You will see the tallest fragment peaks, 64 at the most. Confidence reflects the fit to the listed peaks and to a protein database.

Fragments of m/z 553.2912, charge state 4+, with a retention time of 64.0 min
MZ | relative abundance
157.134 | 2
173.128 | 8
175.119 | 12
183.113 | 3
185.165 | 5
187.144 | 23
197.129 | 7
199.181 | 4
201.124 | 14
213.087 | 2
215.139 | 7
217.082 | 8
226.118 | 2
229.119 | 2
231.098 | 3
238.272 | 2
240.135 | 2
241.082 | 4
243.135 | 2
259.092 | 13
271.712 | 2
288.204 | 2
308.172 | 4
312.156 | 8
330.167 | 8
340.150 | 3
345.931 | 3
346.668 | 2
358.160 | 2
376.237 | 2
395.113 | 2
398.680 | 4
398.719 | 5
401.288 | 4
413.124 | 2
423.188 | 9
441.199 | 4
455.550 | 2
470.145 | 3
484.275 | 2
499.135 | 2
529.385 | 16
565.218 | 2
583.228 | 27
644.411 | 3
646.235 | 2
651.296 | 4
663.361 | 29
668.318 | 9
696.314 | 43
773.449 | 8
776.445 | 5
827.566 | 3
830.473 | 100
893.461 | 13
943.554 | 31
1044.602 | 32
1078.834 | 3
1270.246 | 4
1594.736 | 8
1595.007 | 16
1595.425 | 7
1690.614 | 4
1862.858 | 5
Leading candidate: LGHC[+57.0215]DLIEEVTIGEDKLLR (prob. 0.99)
PTMs: carbamidomethylation on C4
Elemental formula: C95H160N26O32S
Calculated mass: 2209.1413 Da
Bonds covered: 12 of 18
From protein: T-complex protein 1 subunit beta (G4VQK1)
Position in protein: 295-313
Taxon: Schistosoma mansoni
Measured neutral mass: 2209.136 Da
Order taken from the database: L1-H3, C4-D5, I7-V10
Peak annotations: y1 at 175.119, y2 at 288.204, y3 at 401.288, y4 at 529.385, y5 at 644.411, y6 at 773.449, y7 at 830.473, y8 at 943.554, y9 at 1044.602, b3 at 308.172, b5 at 583.228, b6 at 696.314, b5-H2O at 565.218, a6 at 668.318, internal VT-CO at 173.128, internal VT-H2O at 183.113, internal TI-CO at 187.144, internal TI-H2O at 197.129, internal VT at 201.124, internal TI at 215.139, internal DL at 229.119, internal EE-CO at 231.098, internal EE-H2O at 241.082, internal IE at 243.135, internal EE at 259.092, internal EVT-H2O at 312.156, internal EVT at 330.167, internal EEV-H2O at 340.150, internal EEV at 358.160, internal HC[+57.0215]D at 413.124, internal GHC[+57.0215]D at 470.145

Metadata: Sample source (organism): Schistosoma mansoni. Recorded for this sample: material: esophageal fragment; time: adult, 45 days after mouse infection. The peptides result from digestion with trypsin.